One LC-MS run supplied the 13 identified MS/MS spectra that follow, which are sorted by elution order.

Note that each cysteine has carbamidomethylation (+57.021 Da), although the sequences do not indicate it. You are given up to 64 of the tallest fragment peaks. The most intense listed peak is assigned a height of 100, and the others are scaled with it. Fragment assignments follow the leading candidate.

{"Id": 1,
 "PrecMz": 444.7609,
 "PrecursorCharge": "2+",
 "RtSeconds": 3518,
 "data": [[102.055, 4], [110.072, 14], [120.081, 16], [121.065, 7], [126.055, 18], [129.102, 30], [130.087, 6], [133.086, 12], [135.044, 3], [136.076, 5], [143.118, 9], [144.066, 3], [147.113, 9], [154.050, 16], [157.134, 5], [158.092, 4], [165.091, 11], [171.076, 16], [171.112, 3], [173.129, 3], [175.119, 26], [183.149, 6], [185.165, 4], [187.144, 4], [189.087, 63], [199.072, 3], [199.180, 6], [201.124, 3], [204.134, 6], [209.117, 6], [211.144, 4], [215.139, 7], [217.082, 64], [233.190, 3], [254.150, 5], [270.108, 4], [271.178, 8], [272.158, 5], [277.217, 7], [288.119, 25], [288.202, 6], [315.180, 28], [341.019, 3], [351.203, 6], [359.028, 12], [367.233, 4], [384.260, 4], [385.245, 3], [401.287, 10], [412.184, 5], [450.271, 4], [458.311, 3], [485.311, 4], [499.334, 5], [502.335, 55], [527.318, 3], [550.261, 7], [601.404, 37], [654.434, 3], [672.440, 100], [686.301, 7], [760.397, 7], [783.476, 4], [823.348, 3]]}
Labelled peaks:
175.12 → y1 +R
288.20 → y2 +L
401.29 → y3 +L
502.34 → y4 +T
601.40 → y5 +V
672.44 → y6 +A
217.08 → b2 +SE
288.12 → b3 +A
158.09 → y1-NH3
271.18 → y2-NH3
384.26 → y3-NH3
485.31 → y4-NH3
654.43 → y6-H2O
783.48 → y7-H2O
199.07 → b2-H2O
270.11 → b3-H2O
189.09 → a2
143.12 → AV-CO internal
171.11 → AV internal
173.13 → VT-CO internal
187.14 → TL-CO internal
201.12 → VT internal
215.14 → TL internal
254.15 → AVT-H2O internal
272.16 → AVT internal
385.25 → AVTL internal
102.06 → immonium E
Putative peptide: SEAVTLLR (very high, 99%)
Mods: none
Elemental formula: C38H69N11O13
Backbone bonds with an ion: 6 of 7

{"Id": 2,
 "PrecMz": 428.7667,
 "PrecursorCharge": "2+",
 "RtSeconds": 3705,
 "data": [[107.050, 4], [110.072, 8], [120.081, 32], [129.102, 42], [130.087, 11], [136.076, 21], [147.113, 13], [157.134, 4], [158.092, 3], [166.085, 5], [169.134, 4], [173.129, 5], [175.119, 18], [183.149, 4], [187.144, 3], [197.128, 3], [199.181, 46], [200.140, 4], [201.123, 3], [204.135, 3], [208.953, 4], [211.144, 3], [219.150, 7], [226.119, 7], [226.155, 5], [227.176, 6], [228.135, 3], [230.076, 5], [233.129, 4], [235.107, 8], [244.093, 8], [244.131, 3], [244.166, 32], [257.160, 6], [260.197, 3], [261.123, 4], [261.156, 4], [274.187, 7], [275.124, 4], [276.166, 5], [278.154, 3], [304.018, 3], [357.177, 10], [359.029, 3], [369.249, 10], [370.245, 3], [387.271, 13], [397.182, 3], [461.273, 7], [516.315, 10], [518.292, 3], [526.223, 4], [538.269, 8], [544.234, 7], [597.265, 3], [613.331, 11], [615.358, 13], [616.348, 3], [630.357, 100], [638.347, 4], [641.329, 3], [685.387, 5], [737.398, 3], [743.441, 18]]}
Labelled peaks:
175.12 → y1 +R
274.19 → y2 +V
387.27 → y3 +L
516.32 → y4 +E
630.36 → y5 +N
743.44 → y6 +I
227.18 → b2 +LI
158.09 → y1-NH3
257.16 → y2-NH3
370.25 → y3-NH3
613.33 → y5-NH3
199.18 → a2
357.18 → INE internal
Putative peptide: LINELVR (very high, 99%)
Mods: none
Elemental formula: C38H69N11O11
Backbone bonds with an ion: 6 of 6

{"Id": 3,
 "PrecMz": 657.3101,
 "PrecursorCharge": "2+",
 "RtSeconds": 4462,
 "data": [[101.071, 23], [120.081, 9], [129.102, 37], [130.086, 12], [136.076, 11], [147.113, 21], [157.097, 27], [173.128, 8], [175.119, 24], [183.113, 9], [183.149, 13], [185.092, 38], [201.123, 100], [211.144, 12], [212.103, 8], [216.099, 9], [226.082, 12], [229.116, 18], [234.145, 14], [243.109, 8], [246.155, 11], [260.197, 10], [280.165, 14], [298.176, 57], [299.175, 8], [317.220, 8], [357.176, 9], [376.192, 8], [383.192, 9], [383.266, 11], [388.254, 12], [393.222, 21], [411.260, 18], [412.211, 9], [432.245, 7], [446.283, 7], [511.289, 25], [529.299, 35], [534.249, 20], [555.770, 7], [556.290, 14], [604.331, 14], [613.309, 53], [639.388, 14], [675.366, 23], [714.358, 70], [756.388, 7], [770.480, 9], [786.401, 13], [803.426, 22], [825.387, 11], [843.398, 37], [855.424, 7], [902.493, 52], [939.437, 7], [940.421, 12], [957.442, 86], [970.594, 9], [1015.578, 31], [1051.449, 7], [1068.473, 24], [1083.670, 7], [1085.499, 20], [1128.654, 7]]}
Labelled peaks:
175.12 → y1 +R
246.16 → y2 +A
393.22 → y3 +F
556.29 → y4 +Y
613.31 → y5 +G
714.36 → y6 +T
843.40 → y7 +E
957.44 → y8 +N
1085.50 → y9 +Q
229.12 → b2 +DL
357.18 → b3 +Q
1068.47 → b9
825.39 → y7-H2O
939.44 → y8-H2O
940.42 → y8-NH3
534.25 → y9-H2O 2+
201.12 → a2
243.11 → QN internal
101.07 → immonium Q
120.08 → immonium F
136.08 → immonium Y
Putative peptide: DLQNETGYFAR (very high, 99%)
Mods: none
Elemental formula: C57H84N16O20
Backbone bonds with an ion: 9 of 10

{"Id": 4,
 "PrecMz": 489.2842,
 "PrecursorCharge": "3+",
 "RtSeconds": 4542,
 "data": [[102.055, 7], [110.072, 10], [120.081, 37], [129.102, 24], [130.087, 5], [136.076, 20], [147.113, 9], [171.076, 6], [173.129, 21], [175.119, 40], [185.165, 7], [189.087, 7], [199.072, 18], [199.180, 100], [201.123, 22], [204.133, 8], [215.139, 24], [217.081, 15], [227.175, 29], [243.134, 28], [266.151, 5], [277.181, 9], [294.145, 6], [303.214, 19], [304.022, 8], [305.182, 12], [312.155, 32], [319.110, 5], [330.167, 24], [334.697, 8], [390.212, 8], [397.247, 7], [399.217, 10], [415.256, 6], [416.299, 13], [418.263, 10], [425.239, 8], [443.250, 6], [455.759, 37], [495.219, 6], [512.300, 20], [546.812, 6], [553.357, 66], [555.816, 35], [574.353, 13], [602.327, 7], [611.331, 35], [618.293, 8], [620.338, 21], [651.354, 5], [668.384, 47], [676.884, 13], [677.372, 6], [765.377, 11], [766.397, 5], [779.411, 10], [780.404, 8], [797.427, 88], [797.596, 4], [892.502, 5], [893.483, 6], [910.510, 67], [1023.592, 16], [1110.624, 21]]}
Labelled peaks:
175.12 → y1 +R
303.21 → y2 +K
416.30 → y3 +I
553.36 → y4 +H
277.18 → y4 2+
668.38 → y5 +D
334.70 → y5 2+
797.43 → y6 +E
399.22 → y6 2+
910.51 → y7 +L
455.76 → y7 2+
1023.59 → y8 +L
512.30 → y8 2+
1110.62 → y9 +S
555.82 → y9 2+
620.34 → y10 2+ +E
676.88 → y11 2+ +L
227.18 → b2 +IL
443.25 → b4 +ES
651.35 → y5-NH3
779.41 → y6-H2O
780.40 → y6-NH3
390.21 → y6-H2O 2+
892.50 → y7-H2O
893.48 → y7-NH3
546.81 → y9-H2O 2+
611.33 → y10-H2O 2+
425.24 → b4-H2O
199.18 → a2
415.26 → a4
173.13 → SL-CO internal
189.09 → ES-CO internal
199.07 → ES-H2O internal
201.12 → SL internal
215.14 → LE-CO internal
217.08 → ES internal
243.13 → LE internal
312.16 → LES-H2O internal
330.17 → LES internal
495.22 → LEDH internal
102.06 → immonium E
110.07 → immonium H
Putative peptide: ILESLLEDHIKR (very high, 99%)
Mods: none
Elemental formula: C65H112N18O20
Backbone bonds with an ion: 11 of 11

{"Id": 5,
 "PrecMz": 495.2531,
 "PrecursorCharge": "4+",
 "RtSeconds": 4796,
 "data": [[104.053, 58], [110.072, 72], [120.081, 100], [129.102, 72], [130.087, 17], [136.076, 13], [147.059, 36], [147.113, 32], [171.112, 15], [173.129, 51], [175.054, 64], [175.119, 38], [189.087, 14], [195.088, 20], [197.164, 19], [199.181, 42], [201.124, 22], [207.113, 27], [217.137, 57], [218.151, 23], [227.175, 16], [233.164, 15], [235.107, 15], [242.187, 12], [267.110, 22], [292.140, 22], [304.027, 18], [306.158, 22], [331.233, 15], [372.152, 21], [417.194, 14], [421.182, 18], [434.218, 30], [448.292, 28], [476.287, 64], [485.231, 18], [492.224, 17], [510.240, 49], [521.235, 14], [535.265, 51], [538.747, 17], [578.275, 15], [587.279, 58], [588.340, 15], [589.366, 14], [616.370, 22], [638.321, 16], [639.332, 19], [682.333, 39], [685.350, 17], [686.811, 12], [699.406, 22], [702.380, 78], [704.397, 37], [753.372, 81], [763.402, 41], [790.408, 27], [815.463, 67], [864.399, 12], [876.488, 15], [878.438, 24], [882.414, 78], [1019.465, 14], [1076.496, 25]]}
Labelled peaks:
175.12 → y1 +R
306.16 → y2 +M
434.22 → y3 +Q
535.27 → y4 +T
682.33 → y5 +F
753.37 → y6 +A
882.41 → y7 +E
1019.47 → y8 +H
510.24 → y8 2+
1076.50 → y9 +G
538.75 → y9 2+
587.28 → y10 2+ +P
242.19 → b2 +KI
476.29 → b4 +SF
589.37 → b5 +I
704.40 → b6 +D
417.19 → y3-NH3
864.40 → y7-H2O
578.28 → y10-H2O 2+
448.29 → a4
173.13 → IS-CO internal
195.09 → GH internal
201.12 → IS internal
207.11 → SF-CO internal
235.11 → SF internal
267.11 → HE internal
292.14 → PGH internal
421.18 → PGHE internal
104.05 → immonium M
110.07 → immonium H
120.08 → immonium F
Putative peptide: KISFIDTPGHEAFTQMR (very high, 99%)
Mods: none
Elemental formula: C88H136N24O26S
Backbone bonds with an ion: 14 of 16

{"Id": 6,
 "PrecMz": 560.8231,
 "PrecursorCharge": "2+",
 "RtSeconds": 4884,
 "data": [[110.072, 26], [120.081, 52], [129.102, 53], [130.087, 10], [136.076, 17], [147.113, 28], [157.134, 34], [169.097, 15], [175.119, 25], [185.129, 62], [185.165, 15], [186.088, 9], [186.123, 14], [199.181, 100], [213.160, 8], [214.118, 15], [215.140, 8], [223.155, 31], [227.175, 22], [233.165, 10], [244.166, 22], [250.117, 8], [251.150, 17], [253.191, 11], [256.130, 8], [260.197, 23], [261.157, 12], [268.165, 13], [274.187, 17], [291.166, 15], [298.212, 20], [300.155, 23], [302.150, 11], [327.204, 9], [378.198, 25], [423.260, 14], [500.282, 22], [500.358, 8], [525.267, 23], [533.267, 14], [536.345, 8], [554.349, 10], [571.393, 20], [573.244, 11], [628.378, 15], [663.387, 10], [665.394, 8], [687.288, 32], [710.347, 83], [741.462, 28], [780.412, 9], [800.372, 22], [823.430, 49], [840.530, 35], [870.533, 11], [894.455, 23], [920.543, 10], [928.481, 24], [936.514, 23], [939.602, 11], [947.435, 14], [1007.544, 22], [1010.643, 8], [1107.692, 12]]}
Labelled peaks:
147.11 → y1 +K
291.17 → y3 +SG
378.20 → y4 +S
525.27 → y5 +F
710.35 → y7 +GQ
823.43 → y8 +I
936.51 → y9 +I
1007.54 → y10 +A
185.13 → b2 +IA
298.21 → b3 +I
129.10 → y1-H2O
130.09 → y1-NH3
186.12 → y2-H2O
157.13 → a2
120.08 → immonium F
Putative peptide: IAIIGQFSSGK (very high, 99%)
Mods: none
Elemental formula: C51H85N13O15
Backbone bonds with an ion: 8 of 10

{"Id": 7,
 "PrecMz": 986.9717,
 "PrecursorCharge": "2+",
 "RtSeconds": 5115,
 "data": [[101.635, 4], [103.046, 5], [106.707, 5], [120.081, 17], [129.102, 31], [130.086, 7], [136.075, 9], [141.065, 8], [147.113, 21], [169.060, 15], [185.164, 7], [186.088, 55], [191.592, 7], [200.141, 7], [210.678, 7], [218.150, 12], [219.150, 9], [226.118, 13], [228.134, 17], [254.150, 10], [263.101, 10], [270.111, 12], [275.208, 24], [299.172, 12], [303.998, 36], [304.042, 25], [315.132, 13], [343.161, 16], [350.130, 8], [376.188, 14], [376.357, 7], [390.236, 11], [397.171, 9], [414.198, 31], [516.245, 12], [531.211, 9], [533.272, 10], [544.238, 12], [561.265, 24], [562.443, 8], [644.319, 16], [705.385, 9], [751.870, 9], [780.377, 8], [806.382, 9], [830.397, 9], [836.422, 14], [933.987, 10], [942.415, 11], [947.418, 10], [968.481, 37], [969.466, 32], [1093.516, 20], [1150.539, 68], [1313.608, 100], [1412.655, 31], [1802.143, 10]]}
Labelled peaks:
147.11 → y1 +K
275.21 → y2 +K
390.24 → y3 +D
705.39 → y6 +SEV
836.42 → y7 +M
1093.52 → y9 +EQ
1150.54 → y10 +G
1313.61 → y11 +Y
780.38 → y13 2+ +FV
186.09 → b2 +AN
299.17 → b3 +L
414.20 → b4 +D
561.27 → b5 +F
129.10 → y1-H2O
130.09 → y1-NH3
169.06 → b2-NH3
397.17 → b4-NH3
544.24 → b5-NH3
533.27 → a5
200.14 → NL-CO internal
228.13 → NL internal
263.10 → DF internal
315.13 → GEQ internal
343.16 → NLD internal
376.19 → LDF internal
120.08 → immonium F
136.08 → immonium Y
Putative peptide: ANLDFVYGEQMSEVDKK (very high, 99%)
Mods: none
Elemental formula: C86H133N21O30S
Backbone bonds with an ion: 12 of 16

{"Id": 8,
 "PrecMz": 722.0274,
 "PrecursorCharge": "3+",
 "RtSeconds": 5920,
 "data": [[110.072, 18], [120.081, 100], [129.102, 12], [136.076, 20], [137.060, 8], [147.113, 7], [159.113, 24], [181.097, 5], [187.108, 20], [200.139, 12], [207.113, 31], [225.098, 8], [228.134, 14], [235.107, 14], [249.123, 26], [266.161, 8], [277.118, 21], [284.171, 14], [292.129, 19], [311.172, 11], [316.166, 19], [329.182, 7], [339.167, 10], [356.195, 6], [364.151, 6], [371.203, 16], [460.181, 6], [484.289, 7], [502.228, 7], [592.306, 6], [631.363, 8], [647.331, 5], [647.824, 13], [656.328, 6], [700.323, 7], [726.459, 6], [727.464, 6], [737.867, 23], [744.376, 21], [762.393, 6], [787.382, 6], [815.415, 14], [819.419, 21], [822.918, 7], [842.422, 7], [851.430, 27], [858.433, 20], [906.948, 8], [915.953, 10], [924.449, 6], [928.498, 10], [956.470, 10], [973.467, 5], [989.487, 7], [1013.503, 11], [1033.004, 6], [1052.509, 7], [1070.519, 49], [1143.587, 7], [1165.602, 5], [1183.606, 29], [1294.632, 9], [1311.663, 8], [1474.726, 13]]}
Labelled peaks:
147.11 → y1 +K
284.17 → y2 +H
371.20 → y3 +S
484.29 → y4 +L
631.36 → y5 +F
762.39 → y6 +M
819.42 → y7 +G
956.47 → y8 +H
1013.50 → y9 +G
1070.52 → y10 +G
1183.61 → y11 +L
592.31 → y11 2+
1311.66 → y12 +Q
1474.73 → y13 +Y
737.87 → y13 2+
822.92 → y15 2+ +GI
851.43 → y16 2+ +G
915.95 → y17 2+ +E
989.49 → y18 2+ +F
1033.00 → y19 2+ +S
187.11 → b2 +VS
129.10 → y1-H2O
266.16 → y2-H2O
1052.51 → y10-H2O
1165.60 → y11-H2O
1294.63 → y12-NH3
647.33 → y12-H2O 2+
647.82 → y12-NH3 2+
842.42 → y16-H2O 2+
906.95 → y17-H2O 2+
316.17 → b3-H2O
502.23 → b5-H2O
159.11 → a2
207.11 → SF-CO internal
225.10 → SH internal
228.13 → GGI internal
235.11 → SF internal
249.12 → FE-CO internal
277.12 → FE internal
292.13 → YQ internal
356.20 → QLGG internal
364.15 → SFE internal
110.07 → immonium H
120.08 → immonium F
136.08 → immonium Y
Putative peptide: VSFEGGIYQLGGHGMFLSHK (very high, 99%)
Mods: none
Elemental formula: C99H146N26O27S
Backbone bonds with an ion: 18 of 19

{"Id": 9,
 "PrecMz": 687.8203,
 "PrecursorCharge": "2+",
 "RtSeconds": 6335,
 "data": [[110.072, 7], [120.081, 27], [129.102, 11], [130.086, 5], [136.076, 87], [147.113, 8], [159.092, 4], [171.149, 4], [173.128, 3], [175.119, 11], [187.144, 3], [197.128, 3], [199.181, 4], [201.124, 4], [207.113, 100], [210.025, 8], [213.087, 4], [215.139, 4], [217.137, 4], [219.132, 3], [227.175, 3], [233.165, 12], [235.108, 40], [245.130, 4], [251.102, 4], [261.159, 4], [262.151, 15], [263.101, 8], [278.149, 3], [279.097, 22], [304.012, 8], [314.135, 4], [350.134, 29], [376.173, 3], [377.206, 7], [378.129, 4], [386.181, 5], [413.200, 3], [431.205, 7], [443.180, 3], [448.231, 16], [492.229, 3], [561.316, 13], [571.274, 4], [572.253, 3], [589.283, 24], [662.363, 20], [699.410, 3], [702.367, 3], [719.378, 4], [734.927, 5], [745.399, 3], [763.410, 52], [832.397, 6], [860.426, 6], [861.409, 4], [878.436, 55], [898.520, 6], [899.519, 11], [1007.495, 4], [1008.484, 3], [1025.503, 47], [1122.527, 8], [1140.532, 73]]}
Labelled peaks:
175.12 → y1 +R
262.15 → y2 +S
448.23 → y3 +W
561.32 → y4 +L
662.36 → y5 +T
763.41 → y6 +T
878.44 → y7 +D
1025.50 → y8 +F
1140.53 → y9 +D
235.11 → b2 +AY
350.13 → b3 +D
431.21 → y3-NH3
745.40 → y6-H2O
860.43 → y7-H2O
861.41 → y7-NH3
1007.50 → y8-H2O
1008.48 → y8-NH3
1122.53 → y9-H2O
207.11 → a2
187.14 → TL-CO internal
197.13 → TL-H2O internal
215.14 → TL internal
251.10 → YD-CO internal
263.10 → DF internal
279.10 → YD internal
378.13 → DFD internal
120.08 → immonium F
136.08 → immonium Y
159.09 → immonium W
Putative peptide: AYDFDTTLWSR (very high, 99%)
Mods: none
Elemental formula: C63H87N15O20
Backbone bonds with an ion: 9 of 10

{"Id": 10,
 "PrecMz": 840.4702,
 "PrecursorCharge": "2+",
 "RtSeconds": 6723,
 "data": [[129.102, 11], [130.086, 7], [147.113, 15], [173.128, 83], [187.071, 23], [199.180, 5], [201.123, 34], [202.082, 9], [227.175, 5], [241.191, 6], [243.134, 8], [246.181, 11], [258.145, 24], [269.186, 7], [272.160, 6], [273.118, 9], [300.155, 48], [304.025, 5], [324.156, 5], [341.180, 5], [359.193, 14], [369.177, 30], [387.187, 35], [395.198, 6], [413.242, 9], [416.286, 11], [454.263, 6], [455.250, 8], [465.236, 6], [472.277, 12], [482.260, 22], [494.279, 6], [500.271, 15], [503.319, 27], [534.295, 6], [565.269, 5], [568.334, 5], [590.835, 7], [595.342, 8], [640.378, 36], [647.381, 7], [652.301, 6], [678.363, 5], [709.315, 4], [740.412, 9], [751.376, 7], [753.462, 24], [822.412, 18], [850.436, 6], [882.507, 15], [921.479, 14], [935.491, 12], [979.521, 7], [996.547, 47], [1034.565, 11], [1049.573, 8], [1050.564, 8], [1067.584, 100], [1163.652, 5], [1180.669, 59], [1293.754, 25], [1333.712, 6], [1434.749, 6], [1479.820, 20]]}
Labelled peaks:
147.11 → y1 +K
246.18 → y2 +V
416.29 → y4 +GL
503.32 → y5 +S
640.38 → y6 +H
753.46 → y7 +L
882.51 → y8 +E
996.55 → y9 +N
1067.58 → y10 +A
534.30 → y10 2+
1180.67 → y11 +L
590.84 → y11 2+
1293.75 → y12 +L
647.38 → y12 2+
1479.82 → y14 +GE
740.41 → y14 2+
201.12 → b2 +SI
258.15 → b3 +G
387.19 → b4 +E
500.27 → b5 +L
1434.75 → b14
129.10 → y1-H2O
130.09 → y1-NH3
979.52 → y9-NH3
1049.57 → y10-H2O
1050.56 → y10-NH3
1163.65 → y11-NH3
369.18 → b4-H2O
482.26 → b5-H2O
595.34 → b6-H2O
173.13 → a2
359.19 → a4
472.28 → a5
187.07 → GE internal
199.18 → LL-CO internal
227.18 → LL internal
243.13 → EL internal
300.16 → IGE internal
413.24 → IGEL internal
Putative peptide: SIGELLANELHSGLVK (very high, 99%)
Mods: none
Elemental formula: C74H126N20O24
Backbone bonds with an ion: 13 of 15

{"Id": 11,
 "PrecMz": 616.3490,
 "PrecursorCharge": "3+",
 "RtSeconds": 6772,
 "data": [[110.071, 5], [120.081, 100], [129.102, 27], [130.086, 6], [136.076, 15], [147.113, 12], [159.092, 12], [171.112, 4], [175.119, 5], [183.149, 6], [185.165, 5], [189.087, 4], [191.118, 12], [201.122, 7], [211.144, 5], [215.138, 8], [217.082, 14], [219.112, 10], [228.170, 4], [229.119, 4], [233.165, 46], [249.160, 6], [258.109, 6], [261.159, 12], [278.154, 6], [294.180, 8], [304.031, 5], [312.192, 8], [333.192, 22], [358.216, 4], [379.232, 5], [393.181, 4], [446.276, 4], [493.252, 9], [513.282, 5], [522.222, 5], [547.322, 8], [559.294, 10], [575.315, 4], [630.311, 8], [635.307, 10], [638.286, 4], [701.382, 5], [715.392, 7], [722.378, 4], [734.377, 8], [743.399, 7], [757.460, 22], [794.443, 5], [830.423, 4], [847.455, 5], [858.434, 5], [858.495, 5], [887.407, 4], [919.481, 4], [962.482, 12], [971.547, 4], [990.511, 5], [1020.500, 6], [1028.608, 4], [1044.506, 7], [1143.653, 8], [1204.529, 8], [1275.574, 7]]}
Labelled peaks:
147.11 → y1 +K
333.19 → y2 +W
446.28 → y3 +I
547.32 → y4 +T
757.46 → y6 +PL
379.23 → y6 2+
858.50 → y7 +T
1028.61 → y9 +GI
1143.65 → y10 +D
261.16 → b2 +FL
701.38 → b13 2+
129.10 → y1-H2O
130.09 → y1-NH3
858.43 → b8-H2O
233.17 → a2
171.11 → GI internal
183.15 → PL-CO internal
189.09 → SE-CO internal
201.12 → LS internal
211.14 → PL internal
215.14 → IT internal
217.08 → SE internal
228.17 → VK internal
229.12 → EV internal
294.18 → ITP-H2O internal
312.19 → ITP internal
120.08 → immonium F
159.09 → immonium W
Putative peptide: FLSEVKDGITPLTIWK (very high, 99%)
Mods: none
Elemental formula: C88H139N19O24
Backbone bonds with an ion: 9 of 15

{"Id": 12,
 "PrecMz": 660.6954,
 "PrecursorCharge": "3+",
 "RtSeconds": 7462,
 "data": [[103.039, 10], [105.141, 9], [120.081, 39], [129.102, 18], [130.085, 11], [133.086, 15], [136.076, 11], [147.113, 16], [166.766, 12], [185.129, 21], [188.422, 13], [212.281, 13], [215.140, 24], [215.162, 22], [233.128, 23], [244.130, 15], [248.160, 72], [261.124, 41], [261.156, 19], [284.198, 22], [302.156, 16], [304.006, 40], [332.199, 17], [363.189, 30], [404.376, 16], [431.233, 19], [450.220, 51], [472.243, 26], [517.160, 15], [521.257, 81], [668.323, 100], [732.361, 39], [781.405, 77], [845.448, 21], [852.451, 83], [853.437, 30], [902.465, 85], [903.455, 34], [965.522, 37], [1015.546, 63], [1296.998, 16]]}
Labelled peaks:
147.11 → y1 +K
248.16 → y2 +T
363.19 → y3 +D
450.22 → y4 +S
521.26 → y5 +A
668.32 → y6 +F
781.41 → y7 +L
852.45 → y8 +A
965.52 → y9 +L
244.13 → b2 +DK
472.24 → b4 +EV
732.36 → b6 +PY
845.45 → b7 +I
902.47 → b8 +G
1015.55 → b9 +L
129.10 → y1-H2O
130.09 → y1-NH3
185.13 → LA internal
233.13 → PY-CO internal
261.12 → PY internal
284.20 → IGL internal
332.20 → ALF internal
431.23 → PYIG internal
120.08 → immonium F
136.08 → immonium Y
Putative peptide: DKEVPYIGLLALFASDTK (very high, 99%)
Mods: none
Elemental formula: C92H146N20O28
Backbone bonds with an ion: 14 of 17

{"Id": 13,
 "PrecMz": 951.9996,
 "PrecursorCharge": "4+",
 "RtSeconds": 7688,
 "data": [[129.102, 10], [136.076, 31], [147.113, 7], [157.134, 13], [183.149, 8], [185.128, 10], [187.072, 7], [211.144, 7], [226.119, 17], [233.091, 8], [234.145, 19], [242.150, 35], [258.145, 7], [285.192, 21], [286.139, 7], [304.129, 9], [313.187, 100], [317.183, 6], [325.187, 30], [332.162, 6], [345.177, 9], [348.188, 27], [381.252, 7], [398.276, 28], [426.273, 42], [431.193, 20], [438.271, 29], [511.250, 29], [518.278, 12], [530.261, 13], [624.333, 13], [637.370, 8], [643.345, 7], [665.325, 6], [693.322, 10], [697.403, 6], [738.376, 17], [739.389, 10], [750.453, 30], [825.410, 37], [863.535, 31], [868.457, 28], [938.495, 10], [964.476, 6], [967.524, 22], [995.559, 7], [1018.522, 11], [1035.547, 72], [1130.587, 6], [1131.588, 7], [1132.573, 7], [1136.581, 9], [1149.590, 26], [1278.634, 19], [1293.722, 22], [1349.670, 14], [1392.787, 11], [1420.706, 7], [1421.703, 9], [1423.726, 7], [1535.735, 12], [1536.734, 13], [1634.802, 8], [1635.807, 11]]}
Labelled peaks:
147.11 → y1 +K
234.15 → y2 +S
348.19 → y3 +N
511.25 → y4 +Y
624.33 → y5 +L
738.38 → y6 +N
825.41 → y7 +S
938.50 → y8 +L
1035.55 → y9 +P
518.28 → y9 2+
1149.59 → y10 +N
1278.63 → y11 +E
1349.67 → y12 +A
1420.71 → y13 +A
1535.74 → y14 +D
1634.80 → y15 +V
185.13 → b2 +AI
242.15 → b3 +G
313.19 → b4 +A
426.27 → b5 +I
750.45 → b8 +PQV
863.54 → b9 +L
1293.72 → b13
1392.79 → b14 +V
129.10 → y1-H2O
1018.52 → y9-NH3
1131.59 → y10-H2O
1132.57 → y10-NH3
157.13 → a2
285.19 → a4
398.28 → a5
183.15 → IP-CO internal
187.07 → GE internal
211.14 → IP internal
226.12 → PQ internal
258.15 → TGV internal
286.14 → GEV internal
325.19 → PQV internal
345.18 → STGV internal
431.19 → PFGE internal
438.27 → IPQV internal
530.26 → PFGEV internal
693.32 → PFGEVY internal
136.08 → immonium Y
1421.70 → y13 isotope
1536.73 → y14 isotope
1635.81 → y15 isotope
Putative peptide: AIGAIPQVLPFGEVYSALSTGVVDAAENPLSNLYNSK (very high, 99%)
Mods: none
Elemental formula: C172H270N42O55
Backbone bonds with an ion: 23 of 36

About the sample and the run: The sample was sourced from Helicobacter cinaedi CCUG 18818 = ATCC BAA-847. Sample details: strain: ATCC BAA-847. Protease: trypsin. Which instrument? Q Exactive HF.